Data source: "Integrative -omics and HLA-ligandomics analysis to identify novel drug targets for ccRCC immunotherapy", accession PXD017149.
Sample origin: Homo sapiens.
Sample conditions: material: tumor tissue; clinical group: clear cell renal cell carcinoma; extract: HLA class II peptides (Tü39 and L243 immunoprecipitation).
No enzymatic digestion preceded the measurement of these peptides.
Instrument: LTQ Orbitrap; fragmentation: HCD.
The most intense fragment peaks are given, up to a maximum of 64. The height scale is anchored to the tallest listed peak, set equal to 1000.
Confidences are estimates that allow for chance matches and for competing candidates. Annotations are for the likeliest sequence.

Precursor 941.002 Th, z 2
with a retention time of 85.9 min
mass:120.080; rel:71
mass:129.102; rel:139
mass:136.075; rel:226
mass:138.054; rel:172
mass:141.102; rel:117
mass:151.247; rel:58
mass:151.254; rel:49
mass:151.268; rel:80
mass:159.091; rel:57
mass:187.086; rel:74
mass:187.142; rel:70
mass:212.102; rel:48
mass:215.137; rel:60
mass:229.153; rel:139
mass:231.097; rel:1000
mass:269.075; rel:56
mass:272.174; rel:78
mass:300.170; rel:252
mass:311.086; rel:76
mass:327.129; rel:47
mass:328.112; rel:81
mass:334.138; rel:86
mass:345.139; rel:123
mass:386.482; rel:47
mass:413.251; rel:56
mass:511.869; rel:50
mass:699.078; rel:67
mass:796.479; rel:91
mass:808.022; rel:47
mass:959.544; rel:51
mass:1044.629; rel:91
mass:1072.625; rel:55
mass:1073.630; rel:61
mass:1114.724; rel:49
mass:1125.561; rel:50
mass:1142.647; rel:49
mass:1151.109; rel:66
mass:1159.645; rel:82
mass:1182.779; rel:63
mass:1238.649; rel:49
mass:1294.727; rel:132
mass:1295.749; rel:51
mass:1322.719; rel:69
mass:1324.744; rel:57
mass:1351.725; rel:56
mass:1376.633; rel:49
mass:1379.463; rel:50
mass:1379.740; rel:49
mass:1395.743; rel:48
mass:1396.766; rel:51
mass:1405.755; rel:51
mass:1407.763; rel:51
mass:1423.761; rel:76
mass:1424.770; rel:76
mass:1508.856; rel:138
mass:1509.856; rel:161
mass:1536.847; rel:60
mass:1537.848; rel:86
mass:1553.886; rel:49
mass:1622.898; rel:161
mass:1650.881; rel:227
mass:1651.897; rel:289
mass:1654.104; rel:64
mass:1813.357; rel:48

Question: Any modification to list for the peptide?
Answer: No, none.

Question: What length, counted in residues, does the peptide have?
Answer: Residue count: 15.

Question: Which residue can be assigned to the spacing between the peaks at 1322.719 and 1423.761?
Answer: A residue mass of 101.048, that of threonine (T), matches the observed gap of 101.042.

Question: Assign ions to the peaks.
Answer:
231.097 y2
1651.897 b13 iso1
300.170 b2
1650.881 b13
136.075 imm Y
1622.898 a13
1509.856 a12 iso1
1508.856 a12
1294.727 a10
345.139 y3
1044.629 a8
796.479 b6
1537.848 b12 iso1
1159.645 b9
328.112 y3-NH3
272.174 a2
1424.770 b11 iso1
1423.761 b11
187.142 TL-CO internal
1322.719 b10
1073.630 b8 iso1
1536.847 b12
215.137 TL internal
159.091 imm W
413.251 b3
1072.625 b8
959.544 b7
1405.755 b11-H2O
212.102 NP internal
327.129 y3-H2O

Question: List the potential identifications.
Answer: LWILNRYLSYTLNPD [99%]

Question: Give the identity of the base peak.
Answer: The peak at m/z 231.097 belongs to y2, i.e. the last 2 residues (PD), charge 1+.

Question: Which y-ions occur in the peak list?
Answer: y2 and y3.

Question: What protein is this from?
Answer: Aminopeptidase N (ANPEP, P15144), residues 838 to 852.

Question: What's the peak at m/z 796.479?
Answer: The annotation at m/z 796.479 is b6, which stands for the first 6 residues (LWILNR), charge 1+.